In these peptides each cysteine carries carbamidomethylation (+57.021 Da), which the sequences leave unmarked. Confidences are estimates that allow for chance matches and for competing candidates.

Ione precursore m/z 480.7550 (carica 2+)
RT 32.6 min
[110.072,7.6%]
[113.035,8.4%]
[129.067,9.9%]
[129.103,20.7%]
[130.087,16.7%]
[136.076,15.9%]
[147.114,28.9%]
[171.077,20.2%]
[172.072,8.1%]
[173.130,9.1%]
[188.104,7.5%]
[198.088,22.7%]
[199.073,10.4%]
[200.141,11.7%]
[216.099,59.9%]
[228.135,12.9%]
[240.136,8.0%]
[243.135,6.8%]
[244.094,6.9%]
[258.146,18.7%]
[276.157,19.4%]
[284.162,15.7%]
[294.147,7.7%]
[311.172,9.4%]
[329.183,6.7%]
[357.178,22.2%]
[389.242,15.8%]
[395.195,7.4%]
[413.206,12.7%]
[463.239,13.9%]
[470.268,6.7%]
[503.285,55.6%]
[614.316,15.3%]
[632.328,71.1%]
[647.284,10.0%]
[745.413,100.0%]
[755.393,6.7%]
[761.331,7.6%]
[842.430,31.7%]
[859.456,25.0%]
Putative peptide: TNLENLEK
Probability correct: 0.99
Share of listed intensity explained: 77%
Cleavages seen: 7 of 7
From protein: V-type proton ATPase subunit C 2 (ATP6V1C2, Q8NEY4)
Order taken from the database: none
Peak assignments:
[110.072,7.6%] unknown
[113.035,8.4%] unknown
[129.067,9.9%] unknown
[129.103,20.7%] y1-18
[130.087,16.7%] y1-17
[136.076,15.9%] unknown
[147.114,28.9%] y1
[171.077,20.2%] unknown
[172.072,8.1%] unknown
[173.130,9.1%] unknown
[188.104,7.5%] a2
[198.088,22.7%] b2-18
[199.073,10.4%] b2-17
[200.141,11.7%] NL-28 internal
[216.099,59.9%] b2
[228.135,12.9%] NL internal
[240.136,8.0%] unknown
[243.135,6.8%] LE internal
[244.094,6.9%] EN internal
[258.146,18.7%] y2-18
[276.157,19.4%] y2
[284.162,15.7%] unknown
[294.147,7.7%] unknown
[311.172,9.4%] b3-18
[329.183,6.7%] b3
[357.178,22.2%] NLE internal
[389.242,15.8%] y3
[395.195,7.4%] unknown
[413.206,12.7%] unknown
[463.239,13.9%] unknown
[470.268,6.7%] unknown
[503.285,55.6%] y4
[614.316,15.3%] y5-18
[632.328,71.1%] y5
[647.284,10.0%] unknown
[745.413,100.0%] y6
[755.393,6.7%] unknown
[761.331,7.6%] unknown
[842.430,31.7%] y7-17
[859.456,25.0%] y7

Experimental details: The sample under study is from Homo sapiens. Digestion: trypsin. How were the ions fragmented? By HCD.